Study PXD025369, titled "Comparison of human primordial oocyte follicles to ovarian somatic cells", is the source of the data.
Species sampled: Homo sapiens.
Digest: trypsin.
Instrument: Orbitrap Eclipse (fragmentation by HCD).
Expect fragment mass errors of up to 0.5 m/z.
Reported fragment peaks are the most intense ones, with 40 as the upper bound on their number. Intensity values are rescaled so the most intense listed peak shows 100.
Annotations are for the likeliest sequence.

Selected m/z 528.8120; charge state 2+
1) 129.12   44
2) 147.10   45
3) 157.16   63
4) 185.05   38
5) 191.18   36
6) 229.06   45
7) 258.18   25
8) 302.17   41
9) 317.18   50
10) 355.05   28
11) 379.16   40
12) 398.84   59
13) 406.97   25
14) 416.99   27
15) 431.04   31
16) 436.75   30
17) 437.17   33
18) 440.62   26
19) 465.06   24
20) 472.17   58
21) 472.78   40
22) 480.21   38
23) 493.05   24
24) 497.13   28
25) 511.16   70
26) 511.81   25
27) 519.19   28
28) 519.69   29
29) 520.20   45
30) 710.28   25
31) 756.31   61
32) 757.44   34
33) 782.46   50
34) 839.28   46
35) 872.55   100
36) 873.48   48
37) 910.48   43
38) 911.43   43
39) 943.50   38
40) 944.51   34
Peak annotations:
147.10 y1 +K
757.44 y7
379.16 y7^2
872.55 y8 +D
436.75 y8^2
943.50 y9 +A
472.17 y9^2
185.05 b2 +LA
782.46 b8
910.48 b9 +Q
129.12 y1-H2O
258.18 y2-NH3
157.16 a2
519.69 p-H2O^2
873.48 y8+i
Peptide matches:
#1 LADGGRLVQK | 0.99
Theoretical neutral mass: 1055.6087 Da
Precursor error: +0.7 ppm
Bonds covered: 5 of 9
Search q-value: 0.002
Source protein: NSFL1 cofactor p47 (NSFL1C, Q9UNZ2)
Neutral mass: 1055.609 Da